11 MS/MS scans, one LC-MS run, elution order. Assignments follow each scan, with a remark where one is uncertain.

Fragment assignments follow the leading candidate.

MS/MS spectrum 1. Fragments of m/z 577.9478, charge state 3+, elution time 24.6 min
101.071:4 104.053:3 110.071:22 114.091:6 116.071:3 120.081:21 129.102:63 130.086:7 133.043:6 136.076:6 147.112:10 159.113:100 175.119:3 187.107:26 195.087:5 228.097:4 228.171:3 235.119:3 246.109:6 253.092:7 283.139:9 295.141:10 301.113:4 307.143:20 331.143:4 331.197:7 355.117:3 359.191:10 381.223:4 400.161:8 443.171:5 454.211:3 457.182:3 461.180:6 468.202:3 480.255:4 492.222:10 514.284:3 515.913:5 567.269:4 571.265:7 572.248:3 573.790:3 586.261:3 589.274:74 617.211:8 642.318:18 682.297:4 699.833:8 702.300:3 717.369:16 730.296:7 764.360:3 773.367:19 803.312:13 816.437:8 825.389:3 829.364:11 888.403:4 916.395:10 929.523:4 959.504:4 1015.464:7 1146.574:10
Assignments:
147.112  y1
307.143  y2
492.222  y4
589.274  y5
295.141  y5(2+)
717.369  y6
359.191  y6(2+)
816.437  y7
929.523  y8
1146.574  y10
573.790  y10(2+)
642.318  y11(2+)
699.833  y12(2+)
773.367  y13(2+)
515.913  y13(3+)
187.107  b2
586.261  b5
803.312  b7
916.395  b8
1015.464  b9
129.102  y1-H2O
130.086  y1-NH3
572.248  y5-NH3
764.360  y13-H2O(2+)
159.113  a2
888.403  a8
195.087  int HG
228.171  int VK
253.092  int DH
283.139  int PGQ
331.143  int GC(cam)I
355.117  int HGC(cam)
400.161  int FDH
443.171  int PGQC(cam)
457.182  int FDHG
468.202  int HGC(cam)I
101.071  imm(Q)
110.071  imm(H)
120.081  imm(F)
133.043  imm(C(cam))
Call: SVFDHGC(cam)IVKPGQC(cam)K
Probability correct: 0.99
Runners-up: none found
Mods: carbamidomethylation on C7 and carbamidomethylation on C14; Matched intensity: 83%; Cleavage: one end was not made by the enzyme

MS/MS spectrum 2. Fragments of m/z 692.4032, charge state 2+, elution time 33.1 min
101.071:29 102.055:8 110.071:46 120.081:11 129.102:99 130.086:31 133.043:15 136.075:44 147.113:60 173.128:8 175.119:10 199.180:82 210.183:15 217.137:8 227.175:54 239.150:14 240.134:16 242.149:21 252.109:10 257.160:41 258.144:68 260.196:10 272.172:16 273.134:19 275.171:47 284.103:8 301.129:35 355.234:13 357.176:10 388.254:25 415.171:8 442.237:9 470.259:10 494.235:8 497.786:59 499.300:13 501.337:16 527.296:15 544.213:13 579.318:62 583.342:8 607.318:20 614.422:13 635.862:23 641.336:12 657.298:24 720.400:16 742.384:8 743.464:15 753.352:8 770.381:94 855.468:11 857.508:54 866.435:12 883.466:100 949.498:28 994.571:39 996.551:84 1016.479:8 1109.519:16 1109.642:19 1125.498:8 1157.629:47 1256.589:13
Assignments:
147.113  y1
275.171  y2
388.254  y3
501.337  y4
614.422  y5
743.464  y6
857.508  y7
994.571  y8
497.786  y8(2+)
1157.629  y9
579.318  y9(2+)
635.862  y10(2+)
227.175  b2
527.296  b4
641.336  b5
770.381  b6
883.466  b7
442.237  b7(2+)
996.551  b8
1109.642  b9
129.102  y1-H2O
130.086  y1-NH3
257.160  y2-H2O
258.144  y2-NH3
753.352  b6-NH3
866.435  b7-NH3
199.180  a2
499.300  a4
742.384  a6
855.468  a7
242.149  int IQ
252.109  int HN
273.134  int YH-CO
301.129  int YH
355.234  int LIQ
357.176  int NEI
415.171  int YHN
470.259  int NEIL
494.235  int HNEI
544.213  int YHNE
101.071  imm(Q)
102.055  imm(E)
110.071  imm(H)
136.075  imm(Y)
Call: IIYHNEILIQK
Probability correct: 0.99
Runners-up: none found
Mods: none; Matched intensity: 85%; Cleavage: one end was not made by the enzyme

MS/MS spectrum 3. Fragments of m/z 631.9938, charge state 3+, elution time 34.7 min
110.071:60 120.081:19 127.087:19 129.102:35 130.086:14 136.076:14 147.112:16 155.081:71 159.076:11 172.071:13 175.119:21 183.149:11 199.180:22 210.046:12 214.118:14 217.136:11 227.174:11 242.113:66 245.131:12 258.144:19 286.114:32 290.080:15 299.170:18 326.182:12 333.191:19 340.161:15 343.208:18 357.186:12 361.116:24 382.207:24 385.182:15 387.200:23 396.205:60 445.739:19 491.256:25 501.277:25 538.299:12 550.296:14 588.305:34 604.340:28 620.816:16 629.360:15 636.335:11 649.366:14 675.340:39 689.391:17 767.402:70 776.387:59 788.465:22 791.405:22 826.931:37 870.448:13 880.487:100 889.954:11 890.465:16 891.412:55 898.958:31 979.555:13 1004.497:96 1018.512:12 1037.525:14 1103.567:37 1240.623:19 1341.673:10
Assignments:
175.119  y1
343.208  y3
501.277  y5
588.305  y6
675.340  y7
776.387  y8
891.412  y9
1004.497  y10
1103.567  y11
1240.623  y12
620.816  y12(2+)
1341.673  y13
826.931  y16(2+)
870.448  y17(2+)
898.958  y18(2+)
155.081  b2
242.113  b3
791.405  b8
396.205  b8(2+)
890.465  b9
445.739  b9(2+)
326.182  y3-NH3
889.954  y18-H2O(2+)
636.335  b7-H2O
387.200  b8-H2O(2+)
127.087  a2
214.118  a3
159.076  int GT
340.161  int TTH
550.296  int PLTTH
649.366  int PLTTHV
110.071  imm(H)
Call: PGSPLTTHVLDTSSGTPAR
Probability correct: 0.99
Runners-up: none found
Mods: none; Matched intensity: 58%; Cleavage: one end was not made by the enzyme

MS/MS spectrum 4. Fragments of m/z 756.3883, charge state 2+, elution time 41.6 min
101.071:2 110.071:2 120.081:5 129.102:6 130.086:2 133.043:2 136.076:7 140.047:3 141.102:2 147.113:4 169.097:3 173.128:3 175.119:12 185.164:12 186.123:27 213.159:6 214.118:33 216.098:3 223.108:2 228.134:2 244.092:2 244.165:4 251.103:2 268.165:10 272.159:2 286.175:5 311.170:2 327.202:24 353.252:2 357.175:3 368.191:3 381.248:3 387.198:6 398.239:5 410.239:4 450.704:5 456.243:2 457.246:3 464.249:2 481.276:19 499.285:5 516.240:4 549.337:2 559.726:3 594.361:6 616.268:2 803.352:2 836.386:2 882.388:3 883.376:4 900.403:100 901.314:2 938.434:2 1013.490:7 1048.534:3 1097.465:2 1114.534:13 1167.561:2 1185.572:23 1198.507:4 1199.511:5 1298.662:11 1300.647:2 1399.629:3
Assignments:
175.119  y1
387.198  y3
516.240  y4
803.352  y7
900.403  y8
450.704  y8(2+)
1013.490  y9
1114.534  y10
1185.572  y11
1298.662  y12
214.118  b2
327.202  b3
398.239  b4
499.285  b5
882.388  y8-H2O
883.376  y8-NH3
1167.561  y11-H2O
481.276  b5-H2O
594.361  b6-H2O
186.123  a2
185.164  int VI-CO
213.159  int VI
268.165  int IPG
286.175  int IAT
Call: NVIATIPGSE(me)EPDR
Probability correct: 0.80
Runners-up: none found

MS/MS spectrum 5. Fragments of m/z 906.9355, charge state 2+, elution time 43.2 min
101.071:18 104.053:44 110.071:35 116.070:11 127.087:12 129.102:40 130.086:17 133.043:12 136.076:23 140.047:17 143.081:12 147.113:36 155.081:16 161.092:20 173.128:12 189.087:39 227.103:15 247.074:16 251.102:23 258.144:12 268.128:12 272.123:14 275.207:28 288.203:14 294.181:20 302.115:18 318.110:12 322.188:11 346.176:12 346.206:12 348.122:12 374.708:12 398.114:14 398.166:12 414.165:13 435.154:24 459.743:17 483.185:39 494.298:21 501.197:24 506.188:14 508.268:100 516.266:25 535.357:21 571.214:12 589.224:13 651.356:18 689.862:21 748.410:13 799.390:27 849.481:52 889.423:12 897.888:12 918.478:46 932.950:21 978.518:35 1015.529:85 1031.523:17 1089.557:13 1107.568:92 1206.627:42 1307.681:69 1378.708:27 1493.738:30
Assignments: -
Call: unassigned

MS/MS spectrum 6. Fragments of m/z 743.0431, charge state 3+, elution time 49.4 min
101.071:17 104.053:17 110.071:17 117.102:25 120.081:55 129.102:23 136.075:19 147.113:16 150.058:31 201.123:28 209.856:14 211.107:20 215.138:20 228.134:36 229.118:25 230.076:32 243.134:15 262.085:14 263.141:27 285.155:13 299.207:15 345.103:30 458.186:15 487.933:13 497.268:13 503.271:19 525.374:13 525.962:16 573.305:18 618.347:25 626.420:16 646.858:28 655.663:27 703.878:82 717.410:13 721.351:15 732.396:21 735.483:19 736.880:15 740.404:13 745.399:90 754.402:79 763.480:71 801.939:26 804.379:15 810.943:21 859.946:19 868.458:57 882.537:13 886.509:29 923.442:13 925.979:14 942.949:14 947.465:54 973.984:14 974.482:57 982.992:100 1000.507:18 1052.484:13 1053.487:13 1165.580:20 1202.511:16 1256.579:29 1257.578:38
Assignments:
147.113  y1
947.465  y9
804.379  b8
1165.580  b11
129.102  y1-H2O
201.123  y2-NH3
1000.507  b10-H2O
120.081  imm(F)
Call: RGTTETGTLTFIPSEDITSAK at M+2
Probability correct: 0.50
Runners-up: none found

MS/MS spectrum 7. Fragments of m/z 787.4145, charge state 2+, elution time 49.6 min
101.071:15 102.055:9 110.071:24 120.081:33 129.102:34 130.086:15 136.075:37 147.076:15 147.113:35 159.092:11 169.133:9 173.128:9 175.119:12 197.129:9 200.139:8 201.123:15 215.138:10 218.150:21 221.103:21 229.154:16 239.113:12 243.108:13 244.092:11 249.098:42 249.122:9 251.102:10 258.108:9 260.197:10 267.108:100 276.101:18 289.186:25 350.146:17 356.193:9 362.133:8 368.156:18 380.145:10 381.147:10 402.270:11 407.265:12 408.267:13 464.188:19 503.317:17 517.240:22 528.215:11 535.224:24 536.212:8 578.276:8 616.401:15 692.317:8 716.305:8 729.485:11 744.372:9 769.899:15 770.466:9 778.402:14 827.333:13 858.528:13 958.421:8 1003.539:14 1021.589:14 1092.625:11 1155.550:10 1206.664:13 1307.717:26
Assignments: -
Call: no peptide assigned

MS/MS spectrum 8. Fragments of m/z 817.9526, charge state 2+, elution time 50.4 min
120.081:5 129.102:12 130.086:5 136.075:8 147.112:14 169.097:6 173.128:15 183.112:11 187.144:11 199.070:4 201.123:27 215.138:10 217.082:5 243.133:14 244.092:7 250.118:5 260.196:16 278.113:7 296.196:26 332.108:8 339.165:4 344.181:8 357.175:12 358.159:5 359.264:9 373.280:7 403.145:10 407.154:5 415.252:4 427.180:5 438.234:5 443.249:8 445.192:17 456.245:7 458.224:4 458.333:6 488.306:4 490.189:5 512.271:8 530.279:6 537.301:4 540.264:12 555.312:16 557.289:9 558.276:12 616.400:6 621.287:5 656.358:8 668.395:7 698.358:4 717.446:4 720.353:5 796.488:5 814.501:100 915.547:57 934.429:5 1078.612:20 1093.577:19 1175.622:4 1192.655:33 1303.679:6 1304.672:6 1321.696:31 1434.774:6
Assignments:
147.112  y1
260.196  y2
359.264  y3
458.333  y4
616.400  y6
717.446  y7
814.501  y8
915.547  y9
1078.612  y10
1192.655  y11
1321.696  y12
1434.774  y13
201.123  b2
443.249  b4
557.289  b5
720.353  b6
129.102  y1-H2O
130.086  y1-NH3
796.488  y8-H2O
1175.622  y11-NH3
1303.679  y12-H2O
1304.672  y12-NH3
183.112  b2-H2O
296.196  b3-H2O
540.264  b5-NH3
173.128  a2
415.252  a4
187.144  int TI-CO
215.138  int TI
243.133  int IE
244.092  int EN
250.118  int NY-CO
278.113  int NY
339.165  int IEN-H2O
344.181  int TIE
357.175  int IEN
407.154  int ENY
456.245  int PTGTV
458.224  int TIEN
555.312  int PTGTVV
136.075  imm(Y)
Call: VTIENYTPTGTVVIK
Probability correct: 0.99
Runners-up: none found
Mods: none; Matched intensity: 78%; Cleavage: one end was not made by the enzyme

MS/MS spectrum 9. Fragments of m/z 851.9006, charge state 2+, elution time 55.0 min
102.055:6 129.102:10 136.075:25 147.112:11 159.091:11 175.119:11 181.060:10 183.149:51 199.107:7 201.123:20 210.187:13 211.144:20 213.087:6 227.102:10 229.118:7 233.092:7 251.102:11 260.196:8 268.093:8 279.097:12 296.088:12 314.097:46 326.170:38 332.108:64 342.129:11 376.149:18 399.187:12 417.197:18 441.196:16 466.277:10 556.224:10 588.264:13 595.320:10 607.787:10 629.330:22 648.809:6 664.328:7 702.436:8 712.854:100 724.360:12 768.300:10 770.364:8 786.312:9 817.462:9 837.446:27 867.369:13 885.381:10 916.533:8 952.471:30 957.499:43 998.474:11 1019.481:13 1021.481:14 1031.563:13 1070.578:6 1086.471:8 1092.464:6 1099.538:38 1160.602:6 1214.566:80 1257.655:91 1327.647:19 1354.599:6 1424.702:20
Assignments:
147.112  y1
466.277  y3
595.320  y4
724.360  y5
837.446  y6
952.471  y7
1099.538  y8
1214.566  y9
607.787  y9(2+)
1327.647  y10
664.328  y10(2+)
1424.702  y11
712.854  y11(2+)
770.364  y12(2+)
279.097  b2
376.149  b3
129.102  y1-H2O
251.102  a2
326.170  int DPI
441.196  int DPID
588.264  int PIDFD
102.055  imm(E)
136.075  imm(Y)
Call: YDPIDFDLEEYRK
Probability correct: 0.99
Runners-up: none found
Mods: none; Matched intensity: 44%; Cleavage: one end was not made by the enzyme

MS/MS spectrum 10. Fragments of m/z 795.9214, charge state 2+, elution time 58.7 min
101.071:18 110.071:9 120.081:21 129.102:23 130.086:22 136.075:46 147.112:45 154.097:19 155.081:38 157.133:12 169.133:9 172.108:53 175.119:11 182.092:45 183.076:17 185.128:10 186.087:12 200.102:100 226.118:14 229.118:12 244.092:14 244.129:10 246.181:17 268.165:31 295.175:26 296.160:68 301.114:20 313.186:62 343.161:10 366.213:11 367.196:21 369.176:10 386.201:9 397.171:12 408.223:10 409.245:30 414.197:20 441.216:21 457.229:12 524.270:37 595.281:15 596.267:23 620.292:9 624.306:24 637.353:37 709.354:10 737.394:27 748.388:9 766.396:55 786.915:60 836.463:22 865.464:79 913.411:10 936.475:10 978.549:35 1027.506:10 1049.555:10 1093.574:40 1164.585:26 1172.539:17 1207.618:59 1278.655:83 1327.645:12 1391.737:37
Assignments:
147.112  y1
246.181  y2
409.245  y3
524.270  y4
637.353  y5
766.396  y6
865.464  y7
978.549  y8
1093.574  y9
1207.618  y10
1278.655  y11
1391.737  y12
200.102  b2
313.186  b3
129.102  y1-H2O
130.086  y1-NH3
748.388  y6-H2O
182.092  b2-H2O
183.076  b2-NH3
295.175  b3-H2O
296.160  b3-NH3
366.213  b4-H2O
367.196  b4-NH3
595.281  b6-H2O
596.267  b6-NH3
709.354  b7-NH3
936.475  b9-H2O
1049.555  b10-H2O
1164.585  b11-H2O
1327.645  b12-H2O
101.071  a1
172.108  a2
786.915  parent-H2O(2+)
157.133  int AI-CO
185.128  int AI
186.087  int AN
229.118  int DI
301.114  int AND
343.161  int NDI
414.197  int IAND
457.229  int DIVE
136.075  imm(Y)
Call: QAIANDIVELDYVK
Probability correct: 0.99
Runners-up: none found
Mods: none; Matched intensity: 79%; Cleavage: one end was not made by the enzyme

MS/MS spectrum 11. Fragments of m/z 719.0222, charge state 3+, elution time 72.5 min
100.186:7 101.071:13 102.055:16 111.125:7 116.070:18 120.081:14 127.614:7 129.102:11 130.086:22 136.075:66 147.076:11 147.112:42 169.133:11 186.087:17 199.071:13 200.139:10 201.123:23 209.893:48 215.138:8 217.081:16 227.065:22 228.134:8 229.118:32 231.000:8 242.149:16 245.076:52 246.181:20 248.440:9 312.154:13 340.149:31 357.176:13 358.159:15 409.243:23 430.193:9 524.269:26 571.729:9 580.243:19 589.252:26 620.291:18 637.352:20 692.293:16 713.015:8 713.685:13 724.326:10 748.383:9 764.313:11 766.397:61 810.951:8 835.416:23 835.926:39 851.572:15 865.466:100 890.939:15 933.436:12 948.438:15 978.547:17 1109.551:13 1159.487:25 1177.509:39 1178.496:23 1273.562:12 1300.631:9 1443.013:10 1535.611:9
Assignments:
147.112  y1
246.181  y2
409.243  y3
524.269  y4
637.352  y5
766.397  y6
865.466  y7
978.547  y8
1300.631  y11
835.416  y15(2+)
245.076  b2
358.159  b3
1177.509  b11
129.102  y1-H2O
130.086  y1-NH3
748.383  y6-H2O
890.939  y16-NH3(2+)
227.065  b2-H2O
340.149  b3-H2O
724.326  b7-H2O
1159.487  b11-H2O
1273.562  b12-NH3
102.055  a1
217.081  a2
713.015  parent-H2O(3+)
186.087  int QG
201.123  int DL-CO
229.118  int DL
242.149  int LQ
357.176  int DLQ
101.071  imm(Q)
136.075  imm(Y)
Call: EDLQGQAIANDIVELDYVK, carrying a sodium ion in place of a proton (+21.982 Da) at an undetermined site
Probability correct: 0.90
Runners-up: none found

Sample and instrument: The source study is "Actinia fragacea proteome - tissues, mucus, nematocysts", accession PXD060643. Organism(s): Actinia fragacea. The sample: extract: SDT buffer protein extract, trypsin digest. Enzyme used for proteolysis: trypsin. Acquired on Q Exactive HF.